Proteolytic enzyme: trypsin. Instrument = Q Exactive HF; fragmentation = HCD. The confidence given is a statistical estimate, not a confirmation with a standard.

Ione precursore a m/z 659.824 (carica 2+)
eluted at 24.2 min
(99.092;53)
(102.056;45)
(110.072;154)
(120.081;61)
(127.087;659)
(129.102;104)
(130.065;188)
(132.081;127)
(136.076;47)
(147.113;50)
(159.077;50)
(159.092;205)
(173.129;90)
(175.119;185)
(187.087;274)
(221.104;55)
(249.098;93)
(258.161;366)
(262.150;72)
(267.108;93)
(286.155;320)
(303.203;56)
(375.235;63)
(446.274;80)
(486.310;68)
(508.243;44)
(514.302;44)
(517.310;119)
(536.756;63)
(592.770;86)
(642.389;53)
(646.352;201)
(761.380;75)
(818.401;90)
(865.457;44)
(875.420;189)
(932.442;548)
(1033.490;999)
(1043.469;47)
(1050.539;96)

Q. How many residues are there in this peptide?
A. The peptide has 13 residues.

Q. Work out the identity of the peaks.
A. 1033.49 y11 | 932.44 y10 | 258.16 a2 | 286.16 b2 | 159.09 imm(W) | 646.35 y6 | 875.42 y9 | 175.12 y1 | 517.31 y5 | 818.40 y8 | 446.27 y4 | 761.38 y7 | 262.15 y2 | 375.24 y3 | 159.08 int(TG) | 102.06 imm(E) | 508.24 y11-H2O++

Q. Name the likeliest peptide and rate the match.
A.
1) VWTGGGDEAALSR	0.99